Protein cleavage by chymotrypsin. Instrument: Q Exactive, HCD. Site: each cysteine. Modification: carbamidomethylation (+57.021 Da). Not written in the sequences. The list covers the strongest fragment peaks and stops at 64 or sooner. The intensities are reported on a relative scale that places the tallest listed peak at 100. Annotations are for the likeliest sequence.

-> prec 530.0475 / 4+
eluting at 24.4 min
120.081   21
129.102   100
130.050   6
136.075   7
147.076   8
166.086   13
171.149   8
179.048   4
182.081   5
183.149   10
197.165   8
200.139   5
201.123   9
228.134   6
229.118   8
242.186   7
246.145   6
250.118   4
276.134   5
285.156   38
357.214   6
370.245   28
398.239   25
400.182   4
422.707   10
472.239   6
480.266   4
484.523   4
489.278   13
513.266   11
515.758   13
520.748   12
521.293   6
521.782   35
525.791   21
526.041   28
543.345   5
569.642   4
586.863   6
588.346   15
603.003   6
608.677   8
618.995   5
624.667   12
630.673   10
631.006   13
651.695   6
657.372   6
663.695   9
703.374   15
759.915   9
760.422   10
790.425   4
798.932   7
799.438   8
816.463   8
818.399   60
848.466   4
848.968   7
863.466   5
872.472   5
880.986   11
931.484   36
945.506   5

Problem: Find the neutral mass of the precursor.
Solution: With 1.00728 as the proton mass, (m/z − 1.00728) × 4 = 2116.161 Da.

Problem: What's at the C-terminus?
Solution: Phenylalanine (F)

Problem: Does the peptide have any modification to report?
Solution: Nope.

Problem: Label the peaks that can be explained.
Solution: {"120.081": "immonium F", "166.086": "y1", "276.134": "y2-H2O", "357.214": "b3", "525.791": "parent-NH3++++", "526.041": "parent-NH3++++ isotope", "608.677": "b16+++", "630.673": "y16+++", "631.006": "y16+++ isotope", "663.695": "y17+++", "759.915": "y13++", "760.422": "y13++ isotope", "790.425": "b14-NH3++", "798.932": "b14++", "799.438": "b14++ isotope", "816.463": "y14++", "848.466": "b15++", "848.968": "b15++ isotope", "872.472": "y15-NH3++", "880.986": "y15++", "945.506": "y16++"}

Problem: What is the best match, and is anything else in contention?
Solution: KVEEIAASKCRRPAVKQF (almost certain)

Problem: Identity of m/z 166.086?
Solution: The ion y1 accounts for m/z 166.086: the last residue (F), charge 1+.